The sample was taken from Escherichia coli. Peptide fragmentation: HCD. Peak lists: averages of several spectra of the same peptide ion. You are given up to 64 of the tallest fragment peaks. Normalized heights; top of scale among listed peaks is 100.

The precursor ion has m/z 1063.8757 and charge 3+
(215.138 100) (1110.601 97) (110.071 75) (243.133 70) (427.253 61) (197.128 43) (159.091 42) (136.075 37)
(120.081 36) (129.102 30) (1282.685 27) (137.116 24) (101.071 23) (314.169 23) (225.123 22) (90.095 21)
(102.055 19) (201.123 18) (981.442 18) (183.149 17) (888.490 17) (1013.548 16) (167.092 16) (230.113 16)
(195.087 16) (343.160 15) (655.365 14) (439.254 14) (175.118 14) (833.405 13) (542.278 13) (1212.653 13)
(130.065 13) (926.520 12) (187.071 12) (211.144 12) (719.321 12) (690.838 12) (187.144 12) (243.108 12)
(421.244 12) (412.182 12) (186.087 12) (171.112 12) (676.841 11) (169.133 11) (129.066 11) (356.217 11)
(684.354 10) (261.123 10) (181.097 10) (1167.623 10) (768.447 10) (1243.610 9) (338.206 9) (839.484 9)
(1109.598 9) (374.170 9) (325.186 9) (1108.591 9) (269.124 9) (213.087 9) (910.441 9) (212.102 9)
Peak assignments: 101.071 [Q immonium] | 102.055 [a(1)] | 110.071 [H immonium] | 136.075 [Y immonium] | 167.092 [int GH-CO] | 171.112 [int VA] | 187.071 [int AD] | 195.087 [int GH] | 212.102 [int TQ-H2O] | 215.138 [a(2)] | 225.123 [b(2)-H2O] | 230.113 [int TQ] | 243.133 [b(2)] | 314.169 [y(2)] | 338.206 [b(3)-H2O] | 343.160 [int PSSA] | 356.217 [b(3)] | 427.253 [y(3)] | 439.254 [b(4)-H2O] | 542.278 [y(4)] | 655.365 [y(5)] | 690.838 [b(12)++] | 768.447 [y(6)] | 833.405 [b(15)++] | 839.484 [y(7)] | 910.441 [b(8)] | 926.520 [y(8)] | 1013.548 [y(9)] | 1110.601 [y(10)] | 1243.610 [b(11)] | 1282.685 [y(12)]
Putative IDs:
#1 ELLTQMGHLYGHVADELATPSSAILDIER[+10.0083] (prob. 0.99)
Modified residues: a heavy SILAC label on R29 | Calculated mass: 3188.6051 Da | Matched intensity: 61% | Bond coverage: 16 of 28 | Stretches of unproven order: E1-L2, T4-H8, L9-G11, V13-D15, E16-L17, A18-T19, E28-R29